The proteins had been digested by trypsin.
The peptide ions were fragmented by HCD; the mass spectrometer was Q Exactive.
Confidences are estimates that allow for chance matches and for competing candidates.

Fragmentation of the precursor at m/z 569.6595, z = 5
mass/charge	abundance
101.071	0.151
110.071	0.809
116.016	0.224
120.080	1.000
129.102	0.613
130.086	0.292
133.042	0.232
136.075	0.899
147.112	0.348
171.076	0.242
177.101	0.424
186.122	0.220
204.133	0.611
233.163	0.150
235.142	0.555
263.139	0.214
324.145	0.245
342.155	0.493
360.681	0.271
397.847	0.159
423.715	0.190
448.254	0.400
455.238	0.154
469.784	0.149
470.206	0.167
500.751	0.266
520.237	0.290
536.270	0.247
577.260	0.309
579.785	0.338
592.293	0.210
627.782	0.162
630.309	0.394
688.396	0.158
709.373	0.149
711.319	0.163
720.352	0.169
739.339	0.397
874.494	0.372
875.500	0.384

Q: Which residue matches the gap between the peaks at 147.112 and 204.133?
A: The peaks are 57.021 apart, matching glycine (G) with residue mass 57.021.

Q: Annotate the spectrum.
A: y(1) at 147.11, y(2) at 204.13, y(4) at 448.25, y(7)++ at 423.72, y(9)++ at 500.75, y(10)++ at 536.27, y(11)++ at 579.79, y(12)++ at 630.31, b(3) at 342.16, b(4) at 455.24, b(5) at 592.29, b(6) at 720.35, b(6)++ at 360.68, b(9)++ at 520.24, b(10)++ at 577.26, b(11)++ at 627.78, y(1)-H2O at 129.10, y(1)-NH3 at 130.09, y(2)-H2O at 186.12, b(3)-H2O at 324.15, a(2) at 177.10, Imm-Q at 101.07, Imm-H at 110.07, Imm-F at 120.08, Imm-C(cam) at 133.04

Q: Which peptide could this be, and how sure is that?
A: GFHIHQFGDNTNGC[Carbamidomethyl]TSAGPHFNPFGK, probability 99%

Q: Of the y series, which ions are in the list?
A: y1, y2, y4, y7, y9, y10, y11 and y12.

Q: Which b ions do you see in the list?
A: b3, b4, b5, b6, b9, b10 and b11.

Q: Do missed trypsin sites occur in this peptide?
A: No missed sites.

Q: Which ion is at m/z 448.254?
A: The ion y(4) accounts for m/z 448.254: the last 4 residues (PFGK), charge 1+.